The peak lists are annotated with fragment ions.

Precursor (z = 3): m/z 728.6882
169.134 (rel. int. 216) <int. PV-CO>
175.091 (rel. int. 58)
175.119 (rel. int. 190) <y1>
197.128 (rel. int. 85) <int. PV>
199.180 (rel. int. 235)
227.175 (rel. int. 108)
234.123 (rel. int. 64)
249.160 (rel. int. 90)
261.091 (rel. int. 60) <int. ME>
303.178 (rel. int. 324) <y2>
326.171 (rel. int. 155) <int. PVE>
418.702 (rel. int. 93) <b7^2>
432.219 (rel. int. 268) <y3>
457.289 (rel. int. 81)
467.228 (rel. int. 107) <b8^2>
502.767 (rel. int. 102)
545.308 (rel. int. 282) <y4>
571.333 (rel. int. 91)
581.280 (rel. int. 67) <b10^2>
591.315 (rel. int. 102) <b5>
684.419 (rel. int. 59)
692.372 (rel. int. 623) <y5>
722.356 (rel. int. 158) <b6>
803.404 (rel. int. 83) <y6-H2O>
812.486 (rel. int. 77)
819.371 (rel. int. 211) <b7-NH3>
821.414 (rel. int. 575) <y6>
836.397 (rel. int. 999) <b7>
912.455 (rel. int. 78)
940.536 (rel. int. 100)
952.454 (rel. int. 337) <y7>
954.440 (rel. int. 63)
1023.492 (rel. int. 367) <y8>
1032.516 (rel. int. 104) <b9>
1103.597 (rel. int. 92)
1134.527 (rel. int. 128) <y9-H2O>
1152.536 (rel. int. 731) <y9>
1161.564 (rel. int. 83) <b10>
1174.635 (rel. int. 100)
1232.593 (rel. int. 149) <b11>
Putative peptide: KYLADMNPVEAMEFIEQR - 99%
PTMs: none; Precursor mass error: +1.7 ppm; Share of listed intensity explained: 82%; Bonds covered: 13 of 17; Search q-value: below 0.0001; Measured neutral mass: 2183.043 Da; Order taken from the database: K1-D5

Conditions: The sample was prepared from Maribacter sp. MAR_2009_72. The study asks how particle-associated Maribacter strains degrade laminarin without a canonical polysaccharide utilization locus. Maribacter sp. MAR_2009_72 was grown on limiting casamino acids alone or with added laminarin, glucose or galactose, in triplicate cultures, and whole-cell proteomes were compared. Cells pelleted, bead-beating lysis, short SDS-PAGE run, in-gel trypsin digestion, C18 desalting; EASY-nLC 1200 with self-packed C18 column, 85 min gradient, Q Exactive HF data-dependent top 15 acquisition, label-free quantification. Recorded for this sample: strain: MAR_2009_72 (DSM 29384); material: cells; medium: HaHa_100V with 0.3 g/L casamino acids; treatment: galactose; dose: 2 g/L; time: harvest at OD600 0.25. Cleavage enzyme: trypsin. Run on Q Exactive HF, fragmented with HCD.